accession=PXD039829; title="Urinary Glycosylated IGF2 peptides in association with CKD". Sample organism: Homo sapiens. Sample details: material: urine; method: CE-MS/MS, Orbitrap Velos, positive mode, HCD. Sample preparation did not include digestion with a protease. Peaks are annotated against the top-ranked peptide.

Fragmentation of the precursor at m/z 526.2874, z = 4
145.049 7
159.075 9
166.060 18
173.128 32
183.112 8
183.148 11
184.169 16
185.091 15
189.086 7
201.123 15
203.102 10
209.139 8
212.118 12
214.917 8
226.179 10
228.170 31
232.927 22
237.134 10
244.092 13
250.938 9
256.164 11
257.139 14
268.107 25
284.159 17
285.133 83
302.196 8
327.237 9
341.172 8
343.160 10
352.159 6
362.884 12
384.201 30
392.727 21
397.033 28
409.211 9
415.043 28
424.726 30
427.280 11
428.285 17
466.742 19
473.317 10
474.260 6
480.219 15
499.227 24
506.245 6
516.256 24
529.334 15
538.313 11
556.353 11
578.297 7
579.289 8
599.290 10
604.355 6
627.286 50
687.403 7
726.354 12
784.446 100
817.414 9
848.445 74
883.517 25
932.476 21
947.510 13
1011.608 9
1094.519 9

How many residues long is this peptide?
Number of residues: 18.

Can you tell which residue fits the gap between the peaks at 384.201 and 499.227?
Peak-to-peak difference 115.026; matches aspartate (D), residue mass 115.027.

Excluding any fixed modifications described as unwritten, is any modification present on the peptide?
Yes. Present: oxidation on M13.

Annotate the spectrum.
m/z 473.317: y4
m/z 604.355: y5 +M
m/z 848.445: y7 +PM[Oxidation]
m/z 424.726: y7^2+
m/z 947.510: y8 +V
m/z 474.260: y8^2+
m/z 538.313: y9^2+ +K
m/z 285.133: b2 +FH
m/z 384.201: b3 +V
m/z 499.227: b4 +D
m/z 627.286: b5 +Q
m/z 726.354: b6 +V
m/z 784.446: y7-CH4SO
m/z 392.727: y7-CH4SO^2+
m/z 883.517: y8-CH4SO
m/z 1011.608: y9-CH4SO
m/z 257.139: a2
m/z 599.290: a5
m/z 327.237: VKV internal
m/z 343.160: VDQ internal
m/z 352.159: HVD internal
m/z 428.285: TVKV internal
m/z 480.219: HVDQ internal

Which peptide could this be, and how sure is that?
1) FHVDQVTTVKVPM[Oxidation]MKRLG (prob. 0.90)
2) FHVDQVTTVKVPMM[Oxidation]KRLG (prob. 0.10)

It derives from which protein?
Alpha-1-antitrypsin (SERPINA1, P01009), residues 232 to 249.